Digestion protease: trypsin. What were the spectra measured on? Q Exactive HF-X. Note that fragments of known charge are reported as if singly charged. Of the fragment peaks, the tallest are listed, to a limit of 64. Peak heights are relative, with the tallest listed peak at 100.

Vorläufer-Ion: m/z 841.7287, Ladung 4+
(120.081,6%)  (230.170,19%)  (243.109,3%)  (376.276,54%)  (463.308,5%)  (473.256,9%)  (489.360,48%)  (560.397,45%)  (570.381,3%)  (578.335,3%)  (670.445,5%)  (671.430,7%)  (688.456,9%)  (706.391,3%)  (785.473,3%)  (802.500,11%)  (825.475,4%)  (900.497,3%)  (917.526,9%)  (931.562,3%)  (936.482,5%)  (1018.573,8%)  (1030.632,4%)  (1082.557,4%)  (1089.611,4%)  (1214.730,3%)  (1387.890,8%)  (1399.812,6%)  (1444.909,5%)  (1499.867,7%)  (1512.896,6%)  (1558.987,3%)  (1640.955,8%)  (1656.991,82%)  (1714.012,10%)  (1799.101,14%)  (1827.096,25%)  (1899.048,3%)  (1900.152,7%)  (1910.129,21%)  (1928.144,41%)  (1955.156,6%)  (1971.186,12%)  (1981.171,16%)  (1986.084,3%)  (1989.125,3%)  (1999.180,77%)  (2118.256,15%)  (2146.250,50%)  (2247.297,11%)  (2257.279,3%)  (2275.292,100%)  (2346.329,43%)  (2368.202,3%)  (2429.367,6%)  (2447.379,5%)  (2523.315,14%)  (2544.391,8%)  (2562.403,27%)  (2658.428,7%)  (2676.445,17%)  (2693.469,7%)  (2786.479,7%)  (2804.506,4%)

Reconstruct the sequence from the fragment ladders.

Given a precursor m/z of 841.7287 and a charge of 4+, the neutral mass equals 3362.886 Da.

In the y series, reading runs from the C-terminus and begins at water plus a proton (19.018):
y1 376.276: +357.258 = K(+229.16)
y2 489.360: +113.084 = L/I
y3 560.397: +71.037 = A
y4 688.456: +128.059 = Q
y5 802.500: +114.044 = N
y6 917.526: +115.026 = D
y7 1018.573: +101.047 = T
y8 1089.611: +71.038 = A
What remains between the final y ion and the whole peptide (MH+)? 2274.28 = residues not identified by this step

Take a proton (1.007) as the start and read the b series from the N-terminus:
b? 473.256: +472.249 = possibly D + Q, or E + N, or G + W, after taking off the terminal +229.16 (order not shown)
b? 931.562: +458.306 = possibly K(+229.16) + T (order not shown)
b? 1030.632: +99.070 = V
b? 1387.890: +357.258 = K(+229.16)
b? 1444.909: +57.019 = G
b? 1656.991: +212.082 = possibly D + P (order not shown)
b? 1714.012: +57.021 = G
b? 1827.096: +113.084 = L/I
b? 1928.144: +101.048 = T
b? 1999.180: +71.036 = A
b? 2146.250: +147.070 = F
b? 2275.292: +129.042 = E
b? 2346.329: +71.037 = A
b? 2447.379: +101.050 = T
b? 2562.403: +115.024 = D
b? 2676.445: +114.042 = N
b? 2804.506: +128.061 = Q
MH+ - H2O - last b ion: 541.38 = residues not identified by this step

Sequence with mass gaps: [472.249 Da][458.306 Da]VK[+229.1629]G[212.082 Da]GLTAFEATDNQALK[+229.1629]. Any L could be I.

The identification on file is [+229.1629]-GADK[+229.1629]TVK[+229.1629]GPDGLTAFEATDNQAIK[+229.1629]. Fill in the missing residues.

472.249: [+229.1629]-GAD, 472.248 by calculation
458.306: K[+229.1629]T, 458.306 by calculation
212.082: PD, 212.080 by calculation
Calculated mass 3362.886 Da; observed 3362.886 Da.

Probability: 0.99
Fragment annotation: F immonium 120.081; tag ion 230.170; internal-NQ 243.109; y1 376.276; b3 473.256; y2 489.360; y3 560.397; y4-H2O 670.445; y4-NH3 671.430; y4 688.456; y5-NH3 785.473; y5 802.500; y6-NH3 900.497; y6 917.526; b5 931.562; y7 1018.573; b6 1030.632; y8 1089.611; b7 1387.890; b8 1444.909; b10 1656.991; b11 1714.012; a12 1799.101; b12 1827.096; a13 1900.152; b13-H2O 1910.129; b13 1928.144; a14 1971.186; b14-H2O 1981.171; b14 1999.180; a15 2118.256; b15 2146.250; a16 2247.297; b16-H2O 2257.279; b16 2275.292; b17 2346.329; b18-H2O 2429.367; b18 2447.379; b19-H2O 2544.391; b19 2562.403; b20-H2O 2658.428; b20 2676.445; b21-H2O 2786.479; b21 2804.506